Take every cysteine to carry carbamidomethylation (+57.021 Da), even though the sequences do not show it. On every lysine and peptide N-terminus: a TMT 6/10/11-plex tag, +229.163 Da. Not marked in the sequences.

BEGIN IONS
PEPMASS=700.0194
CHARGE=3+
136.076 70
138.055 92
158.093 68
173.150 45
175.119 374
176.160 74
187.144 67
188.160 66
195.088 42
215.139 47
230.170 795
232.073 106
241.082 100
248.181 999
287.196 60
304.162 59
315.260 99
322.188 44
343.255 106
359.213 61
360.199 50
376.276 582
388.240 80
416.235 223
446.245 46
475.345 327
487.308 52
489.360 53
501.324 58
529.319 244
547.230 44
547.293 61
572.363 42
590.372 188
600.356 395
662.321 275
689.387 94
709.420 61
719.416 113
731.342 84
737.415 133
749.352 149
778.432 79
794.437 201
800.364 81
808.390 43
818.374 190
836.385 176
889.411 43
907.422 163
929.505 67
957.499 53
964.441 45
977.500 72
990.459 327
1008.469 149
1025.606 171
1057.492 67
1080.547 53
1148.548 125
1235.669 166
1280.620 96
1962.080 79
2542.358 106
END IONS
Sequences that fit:
  ESTDSSATIEEEDVK (prob. 99%)
Modified residues: only the fixed ones; Chemical formula: C81[13C]8H146N18[15N]2O37; Monoisotopic mass: 2097.0367 Da; Mass error: -0.1 ppm; Matched intensity: 42%; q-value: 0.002; Order not shown by the fragments: none
Peak annotations: y1 at 376.276 | y2 at 475.345 | y3 at 590.372 | y4 at 719.416 | y6 at 977.500 | b1 at 359.213 | b2 at 446.245 | b3 at 547.293 | b4 at 662.321 | b5 at 749.352 | b6 at 836.385 | b7 at 907.422 | b8 at 1008.469 | y3-H2O at 572.363 | b5-H2O at 731.342 | b6-H2O at 818.374 | b7-H2O at 889.411 | b8-H2O at 990.459 | a6 at 808.390 | intact tag at 230.170

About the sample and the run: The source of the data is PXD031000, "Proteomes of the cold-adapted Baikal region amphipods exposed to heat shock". Sample details: organism: Eulimnogammarus cyaneus; material: whole body; mixed conditions: heat shock (24.6 °C, 24 h), control 6 °C before and after exposition, pooled reference. Cleaved with trypsin. For these measurements the instrument was Q Exactive. Fragment m/z values are singly charged equivalents where a charge could be assigned, and as recorded otherwise.